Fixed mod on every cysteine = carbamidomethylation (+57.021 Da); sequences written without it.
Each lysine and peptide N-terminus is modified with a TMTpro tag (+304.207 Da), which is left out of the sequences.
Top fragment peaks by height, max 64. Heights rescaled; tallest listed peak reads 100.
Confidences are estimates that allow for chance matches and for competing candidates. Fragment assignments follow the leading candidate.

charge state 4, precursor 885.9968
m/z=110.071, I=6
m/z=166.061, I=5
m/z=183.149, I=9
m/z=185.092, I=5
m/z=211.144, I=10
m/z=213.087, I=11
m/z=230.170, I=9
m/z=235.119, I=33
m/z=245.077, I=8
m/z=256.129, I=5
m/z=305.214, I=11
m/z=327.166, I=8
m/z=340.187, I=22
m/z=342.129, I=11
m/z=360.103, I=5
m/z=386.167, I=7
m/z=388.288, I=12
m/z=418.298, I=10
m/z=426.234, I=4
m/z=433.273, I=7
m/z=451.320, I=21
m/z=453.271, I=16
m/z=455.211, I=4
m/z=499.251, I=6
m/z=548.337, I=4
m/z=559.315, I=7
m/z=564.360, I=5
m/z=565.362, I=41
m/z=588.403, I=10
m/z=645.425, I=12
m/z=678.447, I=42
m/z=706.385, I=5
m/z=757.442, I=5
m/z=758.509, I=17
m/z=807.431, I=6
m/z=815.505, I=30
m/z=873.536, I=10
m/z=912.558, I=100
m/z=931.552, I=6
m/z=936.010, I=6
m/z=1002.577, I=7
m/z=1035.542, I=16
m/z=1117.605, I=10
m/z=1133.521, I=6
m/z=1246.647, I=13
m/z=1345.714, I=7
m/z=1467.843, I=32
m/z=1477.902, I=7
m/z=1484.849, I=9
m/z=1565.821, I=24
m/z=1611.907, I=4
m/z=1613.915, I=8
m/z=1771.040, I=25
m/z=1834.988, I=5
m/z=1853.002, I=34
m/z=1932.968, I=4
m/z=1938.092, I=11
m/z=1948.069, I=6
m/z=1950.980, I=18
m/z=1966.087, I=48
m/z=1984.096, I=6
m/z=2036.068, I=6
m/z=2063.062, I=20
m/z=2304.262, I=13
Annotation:
y(5) 912.558
b(13)-H3PO4 1966.087
y(3) 678.447
y(2) 565.362
b(12)-H3PO4 1853.002
int PH 235.119
b(8)-H3PO4 1467.843
y(4) 815.505
b(8) 1565.821
int PIE 340.187
y(1) 451.320
b(12) 1950.980
int IPIE 453.271
b(7)-H3PO4 1035.542
cleaved tag 305.214
int IP 211.144
int IP-CO 183.149
b(1) 433.273
y(10) 1477.902
int PSSN 386.167
b(3)-H3PO4 559.315
b(7) 1133.521
b(5)-H3PO4 807.431
imm(H) 110.071
int PSSNI 499.251
int PS 185.092
b(4)-H3PO4 706.385
b(12)-H2O 1932.968
y(2)-NH3 548.337
Interpretation: QGS[Phospho]FTIDKPSSNIPIELIPHINK
Assignment confidence: probable, 90%
Other candidates: QGSFT[Phospho]IDKPSSNIPIELIPHINK [unlikely, 5%]
These differ only in where the modification sits.
Chemical formula: C139[13C]21H262N33[15N]6O47P | Intensity explained: 65% | Cleavages seen: 10 of 22 | Source protein: Centrosomal protein of 170 kDa (Cep170, Q6A065) | Position in protein: 827-849 | Neutral mass: 3539.958 Da

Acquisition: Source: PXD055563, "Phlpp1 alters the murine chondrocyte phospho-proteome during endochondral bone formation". The sample was taken from Mus musculus. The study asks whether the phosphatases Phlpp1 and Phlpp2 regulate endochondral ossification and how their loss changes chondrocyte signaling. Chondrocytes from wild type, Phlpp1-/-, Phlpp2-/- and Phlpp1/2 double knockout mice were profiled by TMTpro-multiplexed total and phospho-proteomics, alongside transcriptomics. The sample: material: chondrocytes; extract: phosphopeptide enriched (Fe-NTA); fraction: 09. The protein sample was treated with trypsin for digestion. Instrument | Orbitrap Fusion Lumos.